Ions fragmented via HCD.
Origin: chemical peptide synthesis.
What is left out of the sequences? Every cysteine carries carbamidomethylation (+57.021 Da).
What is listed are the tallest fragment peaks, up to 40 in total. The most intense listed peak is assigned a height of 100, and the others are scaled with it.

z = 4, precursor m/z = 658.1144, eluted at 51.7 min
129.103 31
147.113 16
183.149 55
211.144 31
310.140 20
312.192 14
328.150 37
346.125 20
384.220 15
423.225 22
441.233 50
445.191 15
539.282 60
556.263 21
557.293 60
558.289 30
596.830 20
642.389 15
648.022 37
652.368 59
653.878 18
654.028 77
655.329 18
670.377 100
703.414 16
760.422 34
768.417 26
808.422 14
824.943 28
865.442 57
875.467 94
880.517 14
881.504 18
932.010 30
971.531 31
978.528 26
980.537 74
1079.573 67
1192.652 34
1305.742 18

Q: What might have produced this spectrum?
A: KTPETIPLTEDVLITLGKEEFQK [confident]

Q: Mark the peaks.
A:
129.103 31 y1-H2O
147.113 16 y1
183.149 55 int(IP-CO)
211.144 31 int(IP)
310.140 20 int(TPE-H2O)
312.192 14 int(TIP)
328.150 37 int(TPE)
346.125 20 int(TED)
384.220 15 b7^2+
423.225 22 unassigned
441.233 50 int(PETI)
445.191 15 int(TEDV)
539.282 60 b5-H2O
556.263 21 int(PLTED)
557.293 60 b5
558.289 30 unassigned
596.830 20 y10^2+
642.389 15 unassigned
648.022 37 unassigned
652.368 59 b6-H2O
653.878 18 unassigned
654.028 77 y17^3+
655.329 18 int(PLTEDV)
670.377 100 b6
703.414 16 unassigned
760.422 34 y13^2+
768.417 26 y20^3+
808.422 14 y6
824.943 28 y14^2+
865.442 57 y7
875.467 94 y15^2+
880.517 14 b8
881.504 18 unassigned
932.010 30 y16^2+
971.531 31 y17-H2O^2+
978.528 26 y8
980.537 74 y17^2+
1079.573 67 y9
1192.652 34 y10
1305.742 18 y11

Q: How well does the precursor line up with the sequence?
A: Theoretical m/z 658.1138; mass error +0.9 ppm.

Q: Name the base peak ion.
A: It is b6 at m/z 670.377: the first 6 residues (KTPETI), charge 1+.